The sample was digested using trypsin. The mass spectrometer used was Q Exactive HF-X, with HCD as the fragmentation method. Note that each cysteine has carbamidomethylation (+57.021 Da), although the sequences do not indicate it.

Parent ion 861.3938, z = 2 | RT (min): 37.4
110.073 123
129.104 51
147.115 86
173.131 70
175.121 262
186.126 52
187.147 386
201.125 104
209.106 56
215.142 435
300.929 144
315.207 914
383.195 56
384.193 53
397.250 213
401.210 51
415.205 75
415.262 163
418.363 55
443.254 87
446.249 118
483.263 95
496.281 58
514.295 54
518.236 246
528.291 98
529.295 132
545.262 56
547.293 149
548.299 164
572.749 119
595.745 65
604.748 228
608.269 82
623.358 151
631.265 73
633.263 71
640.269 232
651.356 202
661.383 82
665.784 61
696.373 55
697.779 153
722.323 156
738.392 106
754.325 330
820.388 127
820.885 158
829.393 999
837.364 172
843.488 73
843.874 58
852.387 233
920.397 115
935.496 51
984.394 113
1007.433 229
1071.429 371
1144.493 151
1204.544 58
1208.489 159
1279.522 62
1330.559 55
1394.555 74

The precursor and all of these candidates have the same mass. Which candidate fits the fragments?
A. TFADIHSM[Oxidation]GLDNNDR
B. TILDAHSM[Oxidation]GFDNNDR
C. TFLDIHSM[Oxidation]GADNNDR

TILDAHSM[Oxidation]GFDNNDR (B). Matched b and y ions per candidate: 5 for A, 20 for B and 5 for C.

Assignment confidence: near certain, 99%
Annotation: 110.073 [imm H] | 175.121 [y1] | 187.147 [a2] | 209.106 [internal AH] | 215.142 [b2] | 415.262 [a4] | 443.254 [b4] | 496.281 [b5-H2O] | 514.295 [b5] | 518.236 [y4] | 545.262 [b10^2+] | 572.749 [y10-CH4SO^2+] | 595.745 [y10-H2O^2+] | 604.748 [y10^2+] | 608.269 [y11-CH4SO^2+] | 623.358 [a6] | 631.265 [y11-H2O^2+] | 633.263 [y5] | 640.269 [y11^2+] | 651.356 [b6] | 665.784 [y12-CH4SO^2+] | 697.779 [y12^2+] | 722.323 [y13-CH4SO^2+] | 738.392 [b7] | 754.325 [y13^2+] | 829.393 [p-CH4SO^2+] | 837.364 [y7] | 852.387 [p-H2O^2+] | 920.397 [y8-CH4SO] | 984.394 [y8] | 1007.433 [y9-CH4SO] | 1071.429 [y9] | 1144.493 [y10-CH4SO] | 1204.544 [b11] | 1208.489 [y10] | 1279.522 [y11] | 1330.559 [y12-CH4SO] | 1394.555 [y12]